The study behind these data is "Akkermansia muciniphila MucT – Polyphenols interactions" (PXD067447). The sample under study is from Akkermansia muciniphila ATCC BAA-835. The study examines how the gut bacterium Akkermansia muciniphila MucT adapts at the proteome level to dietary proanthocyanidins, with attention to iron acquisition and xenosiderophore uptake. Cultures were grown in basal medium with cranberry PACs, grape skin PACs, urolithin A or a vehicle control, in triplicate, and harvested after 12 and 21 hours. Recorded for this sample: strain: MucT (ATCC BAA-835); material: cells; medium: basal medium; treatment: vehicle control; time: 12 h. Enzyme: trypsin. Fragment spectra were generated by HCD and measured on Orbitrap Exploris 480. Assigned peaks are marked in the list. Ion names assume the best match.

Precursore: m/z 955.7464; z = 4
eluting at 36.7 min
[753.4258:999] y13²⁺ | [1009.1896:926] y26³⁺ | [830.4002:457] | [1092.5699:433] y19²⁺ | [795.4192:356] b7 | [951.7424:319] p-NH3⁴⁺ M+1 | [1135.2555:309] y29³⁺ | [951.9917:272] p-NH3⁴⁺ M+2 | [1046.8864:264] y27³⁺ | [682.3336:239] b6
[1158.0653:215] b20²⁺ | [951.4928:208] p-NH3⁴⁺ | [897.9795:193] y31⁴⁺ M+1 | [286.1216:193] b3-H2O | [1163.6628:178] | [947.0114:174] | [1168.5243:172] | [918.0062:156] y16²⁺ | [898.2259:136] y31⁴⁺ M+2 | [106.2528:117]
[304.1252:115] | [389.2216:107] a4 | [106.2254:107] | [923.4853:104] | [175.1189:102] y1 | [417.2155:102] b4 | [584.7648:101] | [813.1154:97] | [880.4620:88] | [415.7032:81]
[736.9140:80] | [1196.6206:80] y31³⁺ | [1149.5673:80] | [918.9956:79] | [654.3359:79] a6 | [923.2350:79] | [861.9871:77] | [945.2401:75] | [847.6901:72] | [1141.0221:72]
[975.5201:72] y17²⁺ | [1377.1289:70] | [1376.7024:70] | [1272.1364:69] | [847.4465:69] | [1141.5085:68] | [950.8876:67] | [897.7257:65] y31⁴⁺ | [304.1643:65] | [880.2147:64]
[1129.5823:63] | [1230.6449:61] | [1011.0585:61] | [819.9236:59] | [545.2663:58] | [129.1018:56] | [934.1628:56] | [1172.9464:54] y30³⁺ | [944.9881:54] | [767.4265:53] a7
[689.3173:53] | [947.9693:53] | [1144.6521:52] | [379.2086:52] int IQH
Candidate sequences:
#1 MTAIQHIPERTPFNYADLTDYREGQITSLALVR: 90%
PTMs: none | Mass error: +4.0 ppm | Observed mass: 3818.956 Da | Residues the ladder does not order: M1-T2, Q5-H6, P8-N14, Y15-A16, L18-D20, Y21-V32